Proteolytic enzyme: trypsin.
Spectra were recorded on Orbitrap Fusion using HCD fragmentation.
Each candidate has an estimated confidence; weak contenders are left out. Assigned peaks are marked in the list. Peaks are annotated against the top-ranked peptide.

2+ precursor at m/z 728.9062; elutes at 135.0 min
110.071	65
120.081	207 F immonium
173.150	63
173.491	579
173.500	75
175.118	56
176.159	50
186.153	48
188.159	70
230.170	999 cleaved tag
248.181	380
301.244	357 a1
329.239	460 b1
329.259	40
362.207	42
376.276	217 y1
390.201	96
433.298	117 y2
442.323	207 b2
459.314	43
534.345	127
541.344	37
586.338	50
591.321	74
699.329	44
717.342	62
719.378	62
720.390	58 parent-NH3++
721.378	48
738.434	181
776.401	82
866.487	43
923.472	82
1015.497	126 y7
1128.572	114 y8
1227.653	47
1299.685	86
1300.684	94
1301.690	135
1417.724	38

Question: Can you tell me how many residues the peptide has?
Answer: Residues: 9.

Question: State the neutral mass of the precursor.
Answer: A neutral mass of 1455.798 Da follows from (m/z − 1.00728) × 2.

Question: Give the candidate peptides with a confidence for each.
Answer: (tmt)-VIGAM(ox)C(cam)FGK(tmt), probability 98%

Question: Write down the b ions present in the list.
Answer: b1 and b2.

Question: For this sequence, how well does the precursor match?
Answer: With a calculated m/z of 728.9065, the error comes to -0.4 ppm.